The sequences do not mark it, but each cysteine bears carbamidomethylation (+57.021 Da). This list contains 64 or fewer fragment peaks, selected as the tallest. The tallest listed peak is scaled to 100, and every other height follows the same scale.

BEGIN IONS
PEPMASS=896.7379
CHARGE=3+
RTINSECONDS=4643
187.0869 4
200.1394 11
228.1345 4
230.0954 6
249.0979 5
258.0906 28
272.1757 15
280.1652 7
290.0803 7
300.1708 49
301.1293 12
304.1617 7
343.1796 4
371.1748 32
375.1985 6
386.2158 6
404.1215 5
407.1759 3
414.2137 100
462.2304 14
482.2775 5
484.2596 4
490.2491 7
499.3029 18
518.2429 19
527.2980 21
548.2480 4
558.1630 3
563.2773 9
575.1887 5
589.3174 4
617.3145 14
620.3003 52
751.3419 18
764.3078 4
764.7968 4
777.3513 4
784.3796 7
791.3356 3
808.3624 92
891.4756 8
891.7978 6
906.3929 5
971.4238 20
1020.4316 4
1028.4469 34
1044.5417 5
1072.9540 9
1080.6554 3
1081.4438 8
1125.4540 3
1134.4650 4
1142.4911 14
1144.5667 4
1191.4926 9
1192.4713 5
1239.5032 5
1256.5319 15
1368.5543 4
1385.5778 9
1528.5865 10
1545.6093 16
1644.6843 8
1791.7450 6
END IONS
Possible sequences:
1. LWNIPCIFVCENNGYGMGTSAER | 99%
Elemental formula: C116H174N32O36S3; Theoretical neutral mass: 2687.1931 Da; Error: -0.4 ppm; Bond coverage: 19 of 22; Protein: Pyruvate dehydrogenase E1 component subunit alpha (PSYICH_LOCUS2013, A0A9P0CGI7); Location: 212-234; Observed mass: 2687.192 Da
Assignments:
internal NI-CO	200.1394
internal NI	228.1345
internal PC-CO	230.0954
internal PC	258.0906
a2	272.1757
internal CE	290.0803
b2	300.1708
internal WN	301.1293
y2	304.1617
internal IPC	371.1748
y3	375.1985
a3	386.2158
internal CEN	404.1215
internal FVC	407.1759
b3	414.2137
y4	462.2304
internal IPCI	484.2596
a4	499.3029
internal PCIF	518.2429
b4	527.2980
y5	563.2773
internal PCIFV	617.3145
y6	620.3003
y7	751.3419
y14-H2O++	764.3078
y14-NH3++	764.7968
b6	784.3796
y8-NH3	791.3356
y8	808.3624
y9	971.4238
y10	1028.4469
b8	1044.5417
y19-NH3++	1072.9540
y11-NH3	1125.4540
y11	1142.4911
y12-NH3	1239.5032
y12	1256.5319
y13-NH3	1368.5543
y13	1385.5778
y14-NH3	1528.5865
y14	1545.6093
y15	1644.6843
y16	1791.7450

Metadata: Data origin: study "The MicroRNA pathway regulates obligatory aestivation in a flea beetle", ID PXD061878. Taxon: Psylliodes chrysocephalus. Sample details: material: whole body, adult females (pool of 4). Proteins were subjected to digestion with trypsin. Instrument and fragmentation method: Q Exactive, HCD.